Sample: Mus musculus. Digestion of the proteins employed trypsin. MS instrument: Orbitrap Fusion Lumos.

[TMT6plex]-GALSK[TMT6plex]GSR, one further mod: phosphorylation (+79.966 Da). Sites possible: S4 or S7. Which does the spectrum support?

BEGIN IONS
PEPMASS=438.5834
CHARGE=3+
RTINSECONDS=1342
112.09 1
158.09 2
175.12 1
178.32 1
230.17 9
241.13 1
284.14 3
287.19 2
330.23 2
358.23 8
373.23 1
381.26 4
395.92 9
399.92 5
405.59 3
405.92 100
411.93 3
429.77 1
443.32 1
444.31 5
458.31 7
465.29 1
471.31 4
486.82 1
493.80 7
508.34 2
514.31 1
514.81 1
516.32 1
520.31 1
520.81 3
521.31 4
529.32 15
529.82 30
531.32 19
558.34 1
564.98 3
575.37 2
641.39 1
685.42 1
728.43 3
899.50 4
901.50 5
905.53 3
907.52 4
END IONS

The residue carrying it is S7: [TMT6plex]-GALSK[TMT6plex]GS[Phospho]R. Placement on S7 fits b5(2+) at 458.31, b6(2+) at 486.82 and b4 at 558.34; placement on S4 does not.

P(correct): 0.99
Fragment ions: {"immonium R-17": 112.09, "y1-17": 158.09, "y1": 175.12, "tag ion": 230.17, "b1": 287.19, "a2": 330.23, "b2": 358.23, "y5-98(2+)": 373.23, "precursor-98(3+)": 405.92, "y6-98(2+)": 429.77, "a3": 443.32, "b5(2+)": 458.31, "y7-98(2+)": 465.29, "b3": 471.31, "b6(2+)": 486.82, "b4": 558.34}